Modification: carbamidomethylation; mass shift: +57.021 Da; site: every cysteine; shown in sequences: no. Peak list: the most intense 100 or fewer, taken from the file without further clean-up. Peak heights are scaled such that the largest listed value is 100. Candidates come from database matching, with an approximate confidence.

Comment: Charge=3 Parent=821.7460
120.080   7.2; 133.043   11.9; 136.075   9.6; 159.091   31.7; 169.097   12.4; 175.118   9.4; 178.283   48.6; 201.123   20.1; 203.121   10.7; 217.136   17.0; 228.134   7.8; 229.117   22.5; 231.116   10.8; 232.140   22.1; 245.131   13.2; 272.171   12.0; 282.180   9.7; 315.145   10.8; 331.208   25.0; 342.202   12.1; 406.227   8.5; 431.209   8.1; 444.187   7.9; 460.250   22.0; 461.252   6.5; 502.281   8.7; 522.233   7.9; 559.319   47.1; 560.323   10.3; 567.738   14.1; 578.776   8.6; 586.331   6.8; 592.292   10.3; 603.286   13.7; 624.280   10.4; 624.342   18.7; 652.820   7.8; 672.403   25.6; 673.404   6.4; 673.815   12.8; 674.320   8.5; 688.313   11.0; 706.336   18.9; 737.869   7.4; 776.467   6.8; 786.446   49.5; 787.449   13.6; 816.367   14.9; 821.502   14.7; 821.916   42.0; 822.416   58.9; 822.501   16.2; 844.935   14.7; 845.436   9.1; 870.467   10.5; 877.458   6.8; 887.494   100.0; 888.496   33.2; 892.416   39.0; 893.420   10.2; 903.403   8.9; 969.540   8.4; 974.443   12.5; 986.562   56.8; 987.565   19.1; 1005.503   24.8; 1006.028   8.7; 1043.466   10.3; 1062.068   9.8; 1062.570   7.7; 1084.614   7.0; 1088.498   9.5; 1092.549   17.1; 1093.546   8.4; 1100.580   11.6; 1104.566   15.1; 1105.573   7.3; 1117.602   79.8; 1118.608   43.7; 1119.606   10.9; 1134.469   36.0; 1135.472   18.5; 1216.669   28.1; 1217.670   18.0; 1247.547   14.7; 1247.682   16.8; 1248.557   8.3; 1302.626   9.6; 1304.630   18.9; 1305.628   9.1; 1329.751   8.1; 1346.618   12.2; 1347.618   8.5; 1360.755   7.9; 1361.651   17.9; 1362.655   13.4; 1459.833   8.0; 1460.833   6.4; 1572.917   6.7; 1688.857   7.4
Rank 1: MIWQEQSACIVMVTNLVEVGR (99%)
PTMs: only the fixed ones
Calculated monoisotopic mass: 2462.2120 Da
Matched intensity: 58%
Backbone bonds with an ion: 18 of 20
Protein: Receptor-type tyrosine-protein phosphatase kappa (PTPRK, Q15262)
Taxon: Homo sapiens
Order not fixed by the main ion series: M1-I2, Q4-E5
Peak assignments:
- imm. C(cam), 133.043
- imm. W, 159.091
- y_1, 175.118
- internal-VT, 201.123
- internal-VM-CO, 203.121
- a_2, 217.136
- internal-NL, 228.134
- internal-VE, 229.117
- internal-VM, 231.116
- y_2, 232.140
- b_2, 245.131
- internal-WQ, 315.145
- y_3, 331.208
- internal-LVE, 342.202
- b_3, 431.209
- internal-WQE, 444.187
- y_4, 460.250
- y_4 13C, 461.252
- y_5, 559.319
- y_5 13C, 560.323
- y_6, 672.403
- y_6 13C, 673.404
- b_5, 688.313
- y_7, 786.446
- y_7 13C, 787.449
- b_6, 816.367
- y_8-NH3, 870.467
- y_8, 887.494
- y_8 13C, 888.496
- b_7, 903.403
- y_9-NH3, 969.540
- b_8, 974.443
- y_9, 986.562
- y_9 13C, 987.565
- y_10-NH3, 1100.580
- y_10, 1117.602
- y_10 13C, 1118.608
- y_10 13C2, 1119.606
- b_9, 1134.469
- b_9 13C, 1135.472
- y_11, 1216.669
- y_11 13C, 1217.670
- b_10, 1247.547
- b_10 13C, 1248.557
- y_12, 1329.751
- b_11, 1346.618
- b_11 13C, 1347.618

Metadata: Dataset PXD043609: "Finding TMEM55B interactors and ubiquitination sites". Sample organism: Homo sapiens. Sample conditions: strain: U2OS; material: cells; genotype: overexpression of TMEM55B-GFP; extract: GFP immunoprecipitation, gel bands. The enzyme used for digestion was trypsin. Measured on Orbitrap Fusion Lumos (HCD).